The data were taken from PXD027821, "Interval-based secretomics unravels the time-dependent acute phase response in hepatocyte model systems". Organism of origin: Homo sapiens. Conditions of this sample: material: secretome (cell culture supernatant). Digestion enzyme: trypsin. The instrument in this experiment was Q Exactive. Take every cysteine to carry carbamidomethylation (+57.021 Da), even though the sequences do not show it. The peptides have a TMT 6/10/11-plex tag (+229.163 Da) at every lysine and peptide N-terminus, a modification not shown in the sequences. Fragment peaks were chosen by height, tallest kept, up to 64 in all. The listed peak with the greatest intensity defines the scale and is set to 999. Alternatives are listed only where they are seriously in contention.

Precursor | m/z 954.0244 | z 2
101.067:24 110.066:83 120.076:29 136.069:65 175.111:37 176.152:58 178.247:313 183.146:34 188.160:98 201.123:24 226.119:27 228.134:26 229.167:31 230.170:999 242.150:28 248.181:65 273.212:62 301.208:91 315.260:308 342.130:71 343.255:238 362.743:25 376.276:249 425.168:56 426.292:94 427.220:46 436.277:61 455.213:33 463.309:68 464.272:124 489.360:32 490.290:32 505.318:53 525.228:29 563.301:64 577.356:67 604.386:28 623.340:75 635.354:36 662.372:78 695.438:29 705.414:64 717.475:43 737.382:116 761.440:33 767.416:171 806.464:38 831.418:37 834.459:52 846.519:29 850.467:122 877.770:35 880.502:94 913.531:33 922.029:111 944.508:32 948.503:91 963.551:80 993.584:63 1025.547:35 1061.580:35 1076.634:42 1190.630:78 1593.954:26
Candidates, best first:
#1 IM[Oxidation]PEDIIINCSK - 99%
Formula: C77[13C]8H145N17[15N]2O25S2
Monoisotopic mass: 1906.0310 Da
Mass error: +1.7 ppm
Source protein: DNA topoisomerase 1 (TOP1, P11387)
Protein positions: 377-388
Organism: Homo sapiens
Neutral mass: 1906.034 Da
Annotated peaks:
intact tag 230.170
a_1 315.260
y_1 376.276
b_1 343.255
b_5-CH4SO 767.416
y_5 850.467
y_4 737.382
precursor-CH4SO^2 922.029
b_2-CH4SO 426.292
b_6-CH4SO 880.502
y_6 963.551
y_3 623.340
internal PED 342.130
y_2 463.309
b_7-CH4SO 993.584
y_7 1076.634
b_5 831.418
internal PEDI 455.213
b_2 490.290